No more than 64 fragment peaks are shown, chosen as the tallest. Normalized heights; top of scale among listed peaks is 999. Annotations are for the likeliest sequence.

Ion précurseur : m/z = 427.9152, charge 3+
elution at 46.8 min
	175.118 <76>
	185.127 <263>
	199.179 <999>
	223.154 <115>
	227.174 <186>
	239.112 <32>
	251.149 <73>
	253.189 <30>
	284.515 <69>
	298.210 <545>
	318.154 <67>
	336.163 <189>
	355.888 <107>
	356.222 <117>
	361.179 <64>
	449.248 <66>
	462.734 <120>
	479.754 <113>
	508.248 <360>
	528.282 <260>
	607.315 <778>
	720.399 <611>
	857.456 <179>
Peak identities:
m/z 175.118: y1 +R
m/z 361.179: y3 +GE
m/z 508.248: y4 +F
m/z 607.315: y5 +V
m/z 720.399: y6 +I
m/z 857.456: y7 +H
m/z 479.754: y8++ +T
m/z 528.282: y9++ +P
m/z 227.174: b2 +LI
m/z 199.179: a2
m/z 223.154: HI-CO internal
m/z 239.112: TH internal
m/z 251.149: HI internal
m/z 318.154: PTH-H2O internal
m/z 336.163: PTH internal
m/z 449.248: IPTH internal
Proposed sequence: LIPTHIVFGER 99%
Chemical formula: C60H96N16O15
Calculated mass: 1280.7241 Da
Backbone bonds with an ion: 8 of 10
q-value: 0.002
Residues whose order the peaks leave open: G9-E10

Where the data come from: Protease for the digest: trypsin. Data were collected on Q Exactive.